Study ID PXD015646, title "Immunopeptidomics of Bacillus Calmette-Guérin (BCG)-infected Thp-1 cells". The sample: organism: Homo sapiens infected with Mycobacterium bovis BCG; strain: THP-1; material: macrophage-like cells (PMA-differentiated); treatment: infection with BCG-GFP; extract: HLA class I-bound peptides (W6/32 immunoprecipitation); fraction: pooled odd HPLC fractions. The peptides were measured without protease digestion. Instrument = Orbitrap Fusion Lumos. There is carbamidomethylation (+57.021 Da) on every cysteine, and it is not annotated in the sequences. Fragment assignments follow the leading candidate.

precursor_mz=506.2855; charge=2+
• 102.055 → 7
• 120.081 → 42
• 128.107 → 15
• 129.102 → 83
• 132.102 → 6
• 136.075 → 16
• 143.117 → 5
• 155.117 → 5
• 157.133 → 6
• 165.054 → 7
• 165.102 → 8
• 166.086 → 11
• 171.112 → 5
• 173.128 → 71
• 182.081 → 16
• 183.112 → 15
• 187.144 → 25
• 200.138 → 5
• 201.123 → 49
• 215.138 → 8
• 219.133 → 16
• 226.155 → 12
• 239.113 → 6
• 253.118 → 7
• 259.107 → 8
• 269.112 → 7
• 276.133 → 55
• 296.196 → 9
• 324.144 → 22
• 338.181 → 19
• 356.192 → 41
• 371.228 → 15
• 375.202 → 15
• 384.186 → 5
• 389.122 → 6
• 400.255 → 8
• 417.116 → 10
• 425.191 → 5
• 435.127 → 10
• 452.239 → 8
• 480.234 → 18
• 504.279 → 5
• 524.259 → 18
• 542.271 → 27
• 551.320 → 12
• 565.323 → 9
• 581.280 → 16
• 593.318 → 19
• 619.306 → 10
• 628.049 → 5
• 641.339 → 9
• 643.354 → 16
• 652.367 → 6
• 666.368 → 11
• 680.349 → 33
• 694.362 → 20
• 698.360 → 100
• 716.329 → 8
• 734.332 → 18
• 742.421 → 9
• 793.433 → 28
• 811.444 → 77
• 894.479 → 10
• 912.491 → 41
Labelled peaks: y(2) 219.133 | y(3) 356.192 | y(4) 542.271 | y(5) 641.339 | y(6) 698.360 | y(7) 811.444 | y(8) 912.491 | b(2) 201.123 | b(4) 371.228 | b(7) 793.433 | b(8) 894.479 | y(3)-H2O 338.181 | y(4)-H2O 524.259 | y(6)-H2O 680.349 | b(2)-H2O 183.112 | b(3)-H2O 296.196 | a(2) 173.128 | int IG-CO 143.117 | int IG 171.112 | int TI-CO 187.144 | int TI 215.138 | int HT 239.113 | int WH 324.144 | int WHT 425.191 | int GVWH 480.234
Proposed peptide: VTIGVWHTV (0.99)
Chemical formula: C48H74N12O12
Calculated mass: 1010.5549 Da
Explained intensity: 55%
Bonds covered: 8 of 8
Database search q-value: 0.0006
From protein: Lysophosphatidylserine lipase ABHD12 (ABHD12, Q8N2K0)
Position in protein: 136-144
Measured neutral mass: 1010.556 Da